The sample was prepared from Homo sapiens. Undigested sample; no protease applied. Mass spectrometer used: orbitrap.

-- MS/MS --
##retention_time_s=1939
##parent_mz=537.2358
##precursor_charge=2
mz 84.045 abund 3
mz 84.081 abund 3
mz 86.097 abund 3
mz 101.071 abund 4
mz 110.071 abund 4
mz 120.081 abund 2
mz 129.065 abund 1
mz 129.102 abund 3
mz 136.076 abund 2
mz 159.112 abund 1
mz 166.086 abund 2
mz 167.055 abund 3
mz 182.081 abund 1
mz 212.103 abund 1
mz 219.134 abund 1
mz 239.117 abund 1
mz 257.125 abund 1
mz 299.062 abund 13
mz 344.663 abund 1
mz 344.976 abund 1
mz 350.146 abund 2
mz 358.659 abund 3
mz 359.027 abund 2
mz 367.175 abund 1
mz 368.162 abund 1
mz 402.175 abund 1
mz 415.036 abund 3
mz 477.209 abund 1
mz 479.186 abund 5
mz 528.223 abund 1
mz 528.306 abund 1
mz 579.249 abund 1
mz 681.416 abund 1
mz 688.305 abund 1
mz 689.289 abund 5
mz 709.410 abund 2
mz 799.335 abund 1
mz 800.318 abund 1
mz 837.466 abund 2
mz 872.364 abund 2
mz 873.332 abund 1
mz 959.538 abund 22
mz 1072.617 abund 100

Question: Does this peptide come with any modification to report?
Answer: Modifications to report: none.

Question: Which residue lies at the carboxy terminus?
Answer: F = phenylalanine.

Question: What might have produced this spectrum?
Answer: QQQPDHSSF - high, 99%

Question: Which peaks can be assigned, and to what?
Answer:
mz,ion
84.045,Imm-Q-NH3
101.071,a1
110.071,Imm-H
120.081,Imm-F
166.086,y1
239.117,b2-H2O
257.125,b2
358.659,b6-H2O++
367.175,b3-H2O
368.162,b3-NH3
402.175,b7-H2O++
477.209,y4
528.223,p-H2O++
579.249,b5-H2O
689.289,y6
799.335,y7-H2O
800.318,y7-NH3

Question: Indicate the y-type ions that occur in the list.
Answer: y1, y4 and y6.

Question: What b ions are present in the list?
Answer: b2.

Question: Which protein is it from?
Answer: Mastermind-like domain-containing protein 1 (MAMLD1, Q13495), residues 604 to 612.